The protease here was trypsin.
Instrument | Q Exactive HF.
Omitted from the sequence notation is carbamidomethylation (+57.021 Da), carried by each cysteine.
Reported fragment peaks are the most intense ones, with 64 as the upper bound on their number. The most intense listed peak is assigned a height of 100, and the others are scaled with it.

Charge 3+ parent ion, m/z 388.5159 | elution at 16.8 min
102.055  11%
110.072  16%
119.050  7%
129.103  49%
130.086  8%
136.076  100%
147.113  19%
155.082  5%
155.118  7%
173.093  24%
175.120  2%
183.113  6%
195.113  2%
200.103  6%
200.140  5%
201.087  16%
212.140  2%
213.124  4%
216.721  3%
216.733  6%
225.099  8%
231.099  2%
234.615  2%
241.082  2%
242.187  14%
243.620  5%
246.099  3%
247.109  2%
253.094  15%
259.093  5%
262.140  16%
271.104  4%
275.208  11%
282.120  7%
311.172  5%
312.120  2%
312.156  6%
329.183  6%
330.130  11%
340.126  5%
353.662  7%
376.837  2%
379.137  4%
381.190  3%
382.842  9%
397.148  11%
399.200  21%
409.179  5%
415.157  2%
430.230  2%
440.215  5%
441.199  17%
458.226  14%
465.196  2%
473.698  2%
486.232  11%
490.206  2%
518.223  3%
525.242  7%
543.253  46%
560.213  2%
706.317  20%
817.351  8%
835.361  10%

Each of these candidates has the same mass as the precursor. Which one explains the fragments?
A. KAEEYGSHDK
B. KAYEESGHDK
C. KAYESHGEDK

The answer is A.

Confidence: 99%
Fragment assignments: y1 = 147.113, y2 = 262.140, y3 = 399.200, y3 2+ = 200.103, y4 = 486.232, y4 2+ = 243.620, y5 = 543.253, y6 = 706.317, y6 2+ = 353.662, y7 = 835.361, y9 2+ = 518.223, b2 = 200.140, b3 = 329.183, b4 = 458.226, y1-H2O = 129.103, y1-NH3 = 130.086, y3-H2O = 381.190, y4-H2O 2+ = 234.615, y5-H2O = 525.242, y7-H2O = 817.351, y7-H2O 2+ = 409.179, y8-H2O 2+ = 473.698, b2-NH3 = 183.113, b3-H2O = 311.172, b3-NH3 = 312.156, b4-H2O = 440.215, b4-NH3 = 441.199, a4 = 430.230, precursor-NH3 3+ = 382.842, AE-CO internal = 173.093, AE internal = 201.087, SH internal = 225.099, EE-CO internal = 231.099, EE-H2O internal = 241.082, HD internal = 253.094, EE internal = 259.093, GSH internal = 282.120, AEE-H2O internal = 312.120, AEE internal = 330.130, SHD internal = 340.126, GSHD internal = 397.148, immonium E = 102.055, immonium H = 110.072, immonium Y = 136.076